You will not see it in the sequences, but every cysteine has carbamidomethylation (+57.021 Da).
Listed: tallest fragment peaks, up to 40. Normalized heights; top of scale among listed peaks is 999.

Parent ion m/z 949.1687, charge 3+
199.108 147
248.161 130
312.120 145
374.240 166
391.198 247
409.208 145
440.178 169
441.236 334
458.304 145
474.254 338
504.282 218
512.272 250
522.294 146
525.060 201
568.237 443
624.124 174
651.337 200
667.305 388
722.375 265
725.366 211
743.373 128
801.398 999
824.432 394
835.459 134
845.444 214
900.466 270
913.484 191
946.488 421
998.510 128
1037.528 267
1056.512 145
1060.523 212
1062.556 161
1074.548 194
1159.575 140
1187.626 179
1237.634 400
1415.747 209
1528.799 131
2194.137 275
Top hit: [Gln->pyro-Glu]-QVPTLEALLVEADFVSLHVPETPETK
Match probability: 90%
Formula: C130H205N29O42 | Theoretical neutral mass: 2844.4797 Da | Bond coverage: 11 of 25 | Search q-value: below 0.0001 | Organism: Sordaria macrospora | Stretches of unproven order: Q1-T4, L9-V15, S16-L17, P20-T22, P23-E24, T25-K26
Matched peaks:
- 801.398: y7
- 1237.634: y11
- 474.254: y4
- 441.236: int. PTLE
- 900.466: y8
- 1037.528: y9
- 722.375: b7
- 512.272: int. PTLEA
- 391.198: b4-H2O
- 504.282: b5-H2O
- 651.337: b6
- 1062.556: y19++
- 199.108: int. PT
- 522.294: b5
- 409.208: b4
- 835.459: b8
- 248.161: y2

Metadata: Source organism: Sordaria macrospora. Sample details: strain: R19027 (wild type); genotype: wild type; genome: PRJNA391581; material: mycelium; time: 7 days; medium: BMM liquid medium; method: trypsin digestion, pH 8. Proteins were proteolysed with trypsin.